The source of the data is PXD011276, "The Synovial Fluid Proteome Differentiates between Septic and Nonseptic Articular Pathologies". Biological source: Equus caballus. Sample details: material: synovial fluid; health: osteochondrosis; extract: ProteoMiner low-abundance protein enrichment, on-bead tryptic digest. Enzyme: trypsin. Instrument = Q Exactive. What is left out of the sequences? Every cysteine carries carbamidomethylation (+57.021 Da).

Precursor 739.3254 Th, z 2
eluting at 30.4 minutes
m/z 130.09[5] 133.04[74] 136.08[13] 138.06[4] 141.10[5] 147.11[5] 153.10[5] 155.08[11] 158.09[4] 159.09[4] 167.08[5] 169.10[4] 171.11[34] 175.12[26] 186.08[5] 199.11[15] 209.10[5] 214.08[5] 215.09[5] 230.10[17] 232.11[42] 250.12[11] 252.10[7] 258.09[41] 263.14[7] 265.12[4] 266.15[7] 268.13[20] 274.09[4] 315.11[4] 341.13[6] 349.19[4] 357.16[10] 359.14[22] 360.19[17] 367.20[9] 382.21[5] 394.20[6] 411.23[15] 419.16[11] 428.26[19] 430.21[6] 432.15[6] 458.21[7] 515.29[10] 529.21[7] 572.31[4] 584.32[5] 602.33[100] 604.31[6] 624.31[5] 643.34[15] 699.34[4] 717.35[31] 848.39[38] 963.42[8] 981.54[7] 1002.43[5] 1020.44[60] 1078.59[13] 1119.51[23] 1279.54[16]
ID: TPCVGDMDSSPGVR, 0.99
Mods: only the fixed ones
Precursor error: +1.7 ppm
Explained intensity: 69%
Backbone bonds with an ion: 10 of 13
Protein: Aggrecan core protein (ACAN, F7C3C6)
Protein positions: 549-562
Protein's organism: Equus caballus
Marked peaks: 133.04 = C(cam) immonium; 155.08 = int PG; 158.09 = y(1)-NH3; 171.11 = a(2); 175.12 = y(1); 199.11 = b(2); 230.10 = int PC-CO; 258.09 = int PC; 341.13 = b(3)-H2O; 357.16 = int PCV; 359.14 = b(3); 411.23 = y(4)-NH3; 428.26 = y(4); 430.21 = a(4); 432.15 = int CVGD; 458.21 = b(4); 515.29 = y(5); 529.21 = int PCVGD; 584.32 = y(6)-H2O; 602.33 = y(6); 699.34 = y(7)-H2O; 717.35 = y(7); 848.39 = y(8); 963.42 = y(9); 1002.43 = y(10)-H2O; 1020.44 = y(10); 1119.51 = y(11); 1279.54 = y(12)